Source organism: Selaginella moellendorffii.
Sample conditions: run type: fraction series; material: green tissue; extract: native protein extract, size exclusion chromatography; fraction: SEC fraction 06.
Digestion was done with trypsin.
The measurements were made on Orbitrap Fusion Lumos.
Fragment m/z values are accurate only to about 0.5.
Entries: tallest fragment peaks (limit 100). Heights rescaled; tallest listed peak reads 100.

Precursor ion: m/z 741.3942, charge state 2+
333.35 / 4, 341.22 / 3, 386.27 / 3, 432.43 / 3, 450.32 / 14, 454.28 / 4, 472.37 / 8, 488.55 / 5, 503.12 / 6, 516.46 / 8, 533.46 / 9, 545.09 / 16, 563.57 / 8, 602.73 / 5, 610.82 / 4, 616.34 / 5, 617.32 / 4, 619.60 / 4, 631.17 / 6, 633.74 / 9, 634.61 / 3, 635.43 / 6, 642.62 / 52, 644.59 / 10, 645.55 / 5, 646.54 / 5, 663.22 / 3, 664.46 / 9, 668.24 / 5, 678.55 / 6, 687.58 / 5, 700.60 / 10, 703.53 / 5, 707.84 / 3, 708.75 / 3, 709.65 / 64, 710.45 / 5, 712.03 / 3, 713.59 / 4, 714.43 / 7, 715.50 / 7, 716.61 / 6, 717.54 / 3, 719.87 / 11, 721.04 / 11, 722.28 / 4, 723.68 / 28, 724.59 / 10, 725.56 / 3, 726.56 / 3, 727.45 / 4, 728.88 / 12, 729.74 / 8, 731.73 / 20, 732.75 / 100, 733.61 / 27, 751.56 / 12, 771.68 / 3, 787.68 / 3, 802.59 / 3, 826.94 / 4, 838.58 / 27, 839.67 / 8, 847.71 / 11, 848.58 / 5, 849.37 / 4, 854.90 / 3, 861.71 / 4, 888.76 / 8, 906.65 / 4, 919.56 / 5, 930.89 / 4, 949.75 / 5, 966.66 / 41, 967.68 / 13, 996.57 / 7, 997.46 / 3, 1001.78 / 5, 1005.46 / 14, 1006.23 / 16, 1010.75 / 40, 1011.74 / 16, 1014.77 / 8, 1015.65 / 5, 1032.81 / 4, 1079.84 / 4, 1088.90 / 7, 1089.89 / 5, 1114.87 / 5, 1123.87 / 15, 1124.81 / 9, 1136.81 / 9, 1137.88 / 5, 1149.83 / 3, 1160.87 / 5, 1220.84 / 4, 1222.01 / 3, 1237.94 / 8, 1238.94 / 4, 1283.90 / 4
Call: VVFGIQSSTLQM(ox)R
ID confidence: almost certain
Other contenders: nothing close
Mods: oxidation on M12; Molecular formula: C64H108N18O20S; Theoretical neutral mass: 1480.7708 Da; Share of listed intensity explained: 37%; Bonds covered: 9 of 12; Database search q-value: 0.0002; Precursor neutral mass: 1480.774 Da
Interpreted peaks: {"y3-H2O": 432.43, "y3": 450.32, "a5": 488.55, "b5": 516.46, "y4": 563.57, "y11²⁺": 642.62, "b6": 644.59, "b6+i": 645.55, "y5-H2O": 646.54, "y5": 664.46, "a7": 703.53, "b7-H2O": 713.59, "p-H2O²⁺": 732.75, "y6": 751.56, "y7": 838.58, "y7+i": 839.67, "b9": 919.56, "y8": 966.66, "y8+i": 967.68, "b10-H2O": 1014.77, "b10": 1032.81, "y10": 1136.81, "y10+i": 1137.88, "b11": 1160.87}